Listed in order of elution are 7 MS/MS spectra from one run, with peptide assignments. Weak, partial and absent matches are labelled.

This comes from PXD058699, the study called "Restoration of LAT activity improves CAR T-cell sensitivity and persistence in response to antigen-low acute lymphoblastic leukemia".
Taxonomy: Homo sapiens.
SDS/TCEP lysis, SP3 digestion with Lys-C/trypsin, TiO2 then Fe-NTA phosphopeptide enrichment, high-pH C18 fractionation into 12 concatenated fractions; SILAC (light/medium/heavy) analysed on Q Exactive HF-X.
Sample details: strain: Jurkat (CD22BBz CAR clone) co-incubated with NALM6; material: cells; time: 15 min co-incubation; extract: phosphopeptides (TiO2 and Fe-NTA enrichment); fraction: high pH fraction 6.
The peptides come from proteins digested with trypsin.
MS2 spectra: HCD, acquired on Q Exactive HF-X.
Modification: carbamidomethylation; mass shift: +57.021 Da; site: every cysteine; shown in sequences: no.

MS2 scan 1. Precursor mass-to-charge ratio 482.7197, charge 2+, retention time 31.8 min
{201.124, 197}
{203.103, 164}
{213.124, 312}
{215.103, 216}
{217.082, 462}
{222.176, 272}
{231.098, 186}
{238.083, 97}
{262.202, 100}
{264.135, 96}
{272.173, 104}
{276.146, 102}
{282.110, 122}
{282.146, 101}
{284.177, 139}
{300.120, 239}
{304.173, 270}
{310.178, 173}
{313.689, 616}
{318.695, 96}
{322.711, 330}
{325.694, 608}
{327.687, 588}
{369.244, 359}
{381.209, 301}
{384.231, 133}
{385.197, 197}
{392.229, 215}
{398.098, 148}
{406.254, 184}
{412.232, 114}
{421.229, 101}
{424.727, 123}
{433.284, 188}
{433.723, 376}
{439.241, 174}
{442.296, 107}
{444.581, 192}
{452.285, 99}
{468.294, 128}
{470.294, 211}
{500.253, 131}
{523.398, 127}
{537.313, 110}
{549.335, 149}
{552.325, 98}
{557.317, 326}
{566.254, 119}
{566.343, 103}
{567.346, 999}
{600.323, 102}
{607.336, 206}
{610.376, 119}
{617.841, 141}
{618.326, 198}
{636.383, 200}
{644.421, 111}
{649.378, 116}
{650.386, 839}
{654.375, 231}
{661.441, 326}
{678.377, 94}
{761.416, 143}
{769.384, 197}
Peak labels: {"y2": 222.18, "y3": 369.24, "y4": 470.29, "y5": 567.35, "y5^2": 284.18, "b2": 217.08, "b3": 398.10, "y4-H2O": 452.29, "y5-H2O": 549.34, "y6-H3PO4": 650.39, "y6-H3PO4^2": 325.69, "b3-H3PO4": 300.12}
Match: SET(ph)PTFAK(+4)
Assignment confidence: 99%

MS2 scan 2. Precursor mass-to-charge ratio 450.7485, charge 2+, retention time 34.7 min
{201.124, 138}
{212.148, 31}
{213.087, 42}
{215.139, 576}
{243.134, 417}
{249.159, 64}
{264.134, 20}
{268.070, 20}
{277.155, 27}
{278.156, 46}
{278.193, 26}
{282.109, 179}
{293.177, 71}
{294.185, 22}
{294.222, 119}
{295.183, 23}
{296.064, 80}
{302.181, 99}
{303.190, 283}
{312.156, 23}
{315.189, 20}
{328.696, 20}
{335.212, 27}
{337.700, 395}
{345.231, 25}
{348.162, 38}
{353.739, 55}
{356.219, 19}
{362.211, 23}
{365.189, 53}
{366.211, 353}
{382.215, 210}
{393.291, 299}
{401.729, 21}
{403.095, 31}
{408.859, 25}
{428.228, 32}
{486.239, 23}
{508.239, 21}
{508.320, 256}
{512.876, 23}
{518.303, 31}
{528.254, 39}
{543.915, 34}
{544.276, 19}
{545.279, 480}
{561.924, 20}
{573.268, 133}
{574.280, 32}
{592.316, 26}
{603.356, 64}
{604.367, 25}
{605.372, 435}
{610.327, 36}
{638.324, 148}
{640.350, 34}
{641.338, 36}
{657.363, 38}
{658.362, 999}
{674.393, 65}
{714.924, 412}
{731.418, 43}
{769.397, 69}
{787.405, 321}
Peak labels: {"y2": 295.18, "y3": 382.22, "y4": 545.28, "y5": 658.36, "y6": 787.41, "b2": 243.13, "b3": 356.22, "y2-NH3": 278.16, "y3-NH3": 365.19, "y4-NH3": 528.25, "y4-H2O^2": 264.13, "y5-H2O": 640.35, "y5-NH3": 641.34, "y6-H2O": 769.40, "a2": 215.14, "internal-LY-CO": 249.16, "internal-LY": 277.16}
Match: LELYSNR(+6)
Assignment confidence: 99%

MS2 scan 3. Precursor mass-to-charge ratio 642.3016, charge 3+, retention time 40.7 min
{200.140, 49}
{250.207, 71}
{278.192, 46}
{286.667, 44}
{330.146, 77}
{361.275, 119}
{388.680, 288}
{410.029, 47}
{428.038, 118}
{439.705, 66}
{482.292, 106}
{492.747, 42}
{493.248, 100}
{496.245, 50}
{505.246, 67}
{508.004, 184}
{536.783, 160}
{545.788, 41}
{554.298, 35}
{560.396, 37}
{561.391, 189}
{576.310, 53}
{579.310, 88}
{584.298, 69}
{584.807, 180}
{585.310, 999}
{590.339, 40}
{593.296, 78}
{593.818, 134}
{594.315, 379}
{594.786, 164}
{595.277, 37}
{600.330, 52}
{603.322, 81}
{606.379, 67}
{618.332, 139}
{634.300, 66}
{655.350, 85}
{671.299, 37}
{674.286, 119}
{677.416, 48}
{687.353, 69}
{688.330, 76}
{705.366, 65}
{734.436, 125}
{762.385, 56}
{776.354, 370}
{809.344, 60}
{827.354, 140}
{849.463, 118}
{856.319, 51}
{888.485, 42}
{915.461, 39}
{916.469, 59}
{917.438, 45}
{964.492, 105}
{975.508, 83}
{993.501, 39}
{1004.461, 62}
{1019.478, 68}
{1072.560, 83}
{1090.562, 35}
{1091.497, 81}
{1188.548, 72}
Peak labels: {"y2": 250.21, "y5": 606.38, "y6": 677.42, "y7": 734.44, "y8": 849.46, "y9": 964.49, "b5-H3PO4": 505.25, "b6-H3PO4": 618.33, "b7-H3PO4": 705.37, "b8-H3PO4": 762.39}
Match: ER(+6)GSS(ph)LSGTDDGAQEVVK(+4)
Assignment confidence: 45%
Other candidates: ER(+6)GSSLS(ph)GTDDGAQEVVK(+4) - 35%; ER(+6)GSSLSGT(ph)DDGAQEVVK(+4) - 10%

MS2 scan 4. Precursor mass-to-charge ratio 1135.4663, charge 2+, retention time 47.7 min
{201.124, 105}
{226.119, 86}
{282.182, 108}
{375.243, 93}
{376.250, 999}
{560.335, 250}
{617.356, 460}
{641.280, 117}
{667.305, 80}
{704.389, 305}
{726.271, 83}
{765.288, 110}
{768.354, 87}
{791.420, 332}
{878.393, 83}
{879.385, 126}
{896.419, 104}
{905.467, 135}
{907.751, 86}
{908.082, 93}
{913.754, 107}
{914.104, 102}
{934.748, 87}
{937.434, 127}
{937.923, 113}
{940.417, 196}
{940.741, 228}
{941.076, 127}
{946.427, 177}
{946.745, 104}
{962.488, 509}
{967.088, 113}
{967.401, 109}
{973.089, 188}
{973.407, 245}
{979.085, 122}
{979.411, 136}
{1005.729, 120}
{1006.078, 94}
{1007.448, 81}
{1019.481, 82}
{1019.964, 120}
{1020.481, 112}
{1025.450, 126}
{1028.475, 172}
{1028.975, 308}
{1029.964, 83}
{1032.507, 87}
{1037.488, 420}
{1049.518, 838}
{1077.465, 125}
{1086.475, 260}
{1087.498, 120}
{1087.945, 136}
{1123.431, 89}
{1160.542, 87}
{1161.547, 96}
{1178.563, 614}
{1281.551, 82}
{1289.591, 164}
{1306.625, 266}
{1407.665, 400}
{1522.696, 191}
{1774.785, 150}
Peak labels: {"y4": 376.25, "y6": 560.34, "y7": 617.36, "y8": 704.39, "y9": 791.42, "y10": 905.47, "y11": 962.49, "y12": 1049.52, "y13": 1178.56, "y14": 1306.63, "y15": 1407.67, "y16": 1522.70, "b2": 201.12, "y13-H2O": 1160.54, "y14-NH3": 1289.59, "b3-H2O": 282.18, "b7-H3PO4": 765.29, "b10-H3PO4": 1123.43, "parent-H3PO4^2": 1086.48, "internal-PGA": 226.12, "y13-H2O iso1": 1161.55}
Match: LSVS(ph)S(ph)NDTQESGNSSGPSPGAK(+4)
Assignment confidence: 75%
Other candidates: LS(ph)VS(ph)SNDTQESGNSSGPSPGAK(+4) - 15%; LS(ph)VSS(ph)NDTQESGNSSGPSPGAK(+4) - 10%

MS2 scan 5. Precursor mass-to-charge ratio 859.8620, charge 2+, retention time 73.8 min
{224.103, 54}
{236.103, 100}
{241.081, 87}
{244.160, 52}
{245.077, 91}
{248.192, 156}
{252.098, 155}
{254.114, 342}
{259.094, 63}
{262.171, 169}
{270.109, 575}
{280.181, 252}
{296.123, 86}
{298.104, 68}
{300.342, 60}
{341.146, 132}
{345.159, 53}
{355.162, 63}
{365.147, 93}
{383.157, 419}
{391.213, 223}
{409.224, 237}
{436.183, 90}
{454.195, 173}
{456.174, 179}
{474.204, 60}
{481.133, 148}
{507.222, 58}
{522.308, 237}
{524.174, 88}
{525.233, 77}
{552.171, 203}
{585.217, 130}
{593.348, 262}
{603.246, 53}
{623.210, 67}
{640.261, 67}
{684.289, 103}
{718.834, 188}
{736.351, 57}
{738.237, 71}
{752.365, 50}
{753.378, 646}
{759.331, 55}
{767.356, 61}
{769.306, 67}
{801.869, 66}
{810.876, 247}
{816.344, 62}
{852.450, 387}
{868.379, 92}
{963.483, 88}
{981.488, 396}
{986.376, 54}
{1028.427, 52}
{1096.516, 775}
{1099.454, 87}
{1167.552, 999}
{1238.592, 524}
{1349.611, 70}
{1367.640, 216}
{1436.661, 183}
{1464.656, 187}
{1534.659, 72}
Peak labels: {"y2": 280.18, "y3": 409.22, "y4": 522.31, "y5": 593.35, "y6": 753.38, "y7": 852.45, "y8": 981.49, "y9": 1096.52, "y10": 1167.55, "y11": 1238.59, "y12": 1367.64, "y14^2": 816.34, "b4": 481.13, "b5": 552.17, "b6": 623.21, "b7": 738.24, "y2-H2O": 262.17, "y3-H2O": 391.21, "y6-NH3": 736.35, "y8-H2O": 963.48, "y12-H2O": 1349.61, "y13-H3PO4": 1436.66, "y13-H3PO4^2": 718.83, "y14-H3PO4^2": 767.36, "b3-H3PO4": 254.11, "b4-H3PO4": 383.16, "b5-H3PO4": 454.20, "b6-H3PO4": 525.23, "b7-H3PO4": 640.26, "b8-H3PO4": 769.31, "b9-H3PO4": 868.38, "a5": 524.17, "parent-H3PO4^2": 810.88, "internal-EE-H2O": 241.08, "internal-DE": 245.08, "internal-EE": 259.09, "internal-CAL": 345.16, "internal-CALE": 474.20}
Match: SPS(ph)EAADEVCALEEK(+4)
Assignment confidence: 98%

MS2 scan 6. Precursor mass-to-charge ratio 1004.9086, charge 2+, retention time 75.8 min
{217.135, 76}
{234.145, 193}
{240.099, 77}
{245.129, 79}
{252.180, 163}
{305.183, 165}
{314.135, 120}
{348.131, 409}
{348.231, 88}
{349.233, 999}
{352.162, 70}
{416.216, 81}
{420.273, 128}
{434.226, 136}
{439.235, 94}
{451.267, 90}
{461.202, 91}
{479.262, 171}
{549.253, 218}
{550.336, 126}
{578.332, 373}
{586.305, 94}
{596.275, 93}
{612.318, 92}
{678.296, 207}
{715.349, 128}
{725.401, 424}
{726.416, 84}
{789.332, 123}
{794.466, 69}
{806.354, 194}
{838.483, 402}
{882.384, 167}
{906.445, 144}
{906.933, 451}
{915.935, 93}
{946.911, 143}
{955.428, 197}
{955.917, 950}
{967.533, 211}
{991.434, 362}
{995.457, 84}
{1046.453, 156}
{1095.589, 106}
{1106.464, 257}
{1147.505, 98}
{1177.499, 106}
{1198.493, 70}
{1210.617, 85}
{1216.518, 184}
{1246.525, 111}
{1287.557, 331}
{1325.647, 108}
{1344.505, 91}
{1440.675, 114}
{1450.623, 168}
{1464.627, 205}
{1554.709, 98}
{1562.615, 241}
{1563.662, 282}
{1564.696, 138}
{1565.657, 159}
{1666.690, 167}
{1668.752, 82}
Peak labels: {"y4": 439.24, "y5": 586.31, "y6": 715.35, "y9": 1046.45, "y10": 1147.51, "b2": 245.13, "b4": 461.20, "y11-H3PO4": 1216.52, "y12-H3PO4": 1287.56, "y13-H3PO4": 1450.62, "y14-H3PO4": 1565.66, "y15-H3PO4": 1666.69, "y16-H3PO4^2": 882.38, "a2": 217.14, "parent-H3PO4^2": 955.92, "internal-PTD": 314.14}
Match: FPTDYAS(ph)TSEDEFGSNR(+6)
Assignment confidence: 85%

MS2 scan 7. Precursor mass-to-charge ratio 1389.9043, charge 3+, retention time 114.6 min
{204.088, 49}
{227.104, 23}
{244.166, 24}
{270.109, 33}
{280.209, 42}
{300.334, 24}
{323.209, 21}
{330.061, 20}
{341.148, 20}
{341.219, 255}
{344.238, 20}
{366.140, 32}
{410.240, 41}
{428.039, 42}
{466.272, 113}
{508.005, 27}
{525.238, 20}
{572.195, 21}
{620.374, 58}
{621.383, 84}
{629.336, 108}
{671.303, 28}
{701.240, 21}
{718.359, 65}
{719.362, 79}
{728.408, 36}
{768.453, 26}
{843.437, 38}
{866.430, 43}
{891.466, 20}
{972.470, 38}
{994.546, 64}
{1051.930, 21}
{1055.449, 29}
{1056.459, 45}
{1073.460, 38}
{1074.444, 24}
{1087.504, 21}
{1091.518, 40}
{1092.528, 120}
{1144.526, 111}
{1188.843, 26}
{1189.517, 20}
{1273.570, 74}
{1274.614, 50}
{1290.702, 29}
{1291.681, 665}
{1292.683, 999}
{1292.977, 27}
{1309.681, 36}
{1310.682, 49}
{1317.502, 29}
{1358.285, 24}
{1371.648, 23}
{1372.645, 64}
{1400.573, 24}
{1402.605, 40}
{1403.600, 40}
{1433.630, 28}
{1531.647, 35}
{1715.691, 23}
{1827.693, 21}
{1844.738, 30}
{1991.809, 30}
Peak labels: {"y2": 280.21, "y4": 466.27, "y5": 629.34, "y6": 728.41, "y7": 843.44, "y8": 972.47, "y9": 1087.50, "y10": 1144.53, "y11": 1273.57, "y12": 1402.61, "y13": 1531.65, "b9": 1073.46, "y15-H3PO4": 1715.69, "y16-H3PO4": 1844.74, "y17-H3PO4": 1991.81, "b9-H2O": 1055.45, "b12-H2O": 1400.57, "y12 iso1": 1403.60}
Match: EIQNMDDNIDETYGVNVQFES(ph)DEEEGDEDVYGEVR(+6)
Assignment confidence: 80%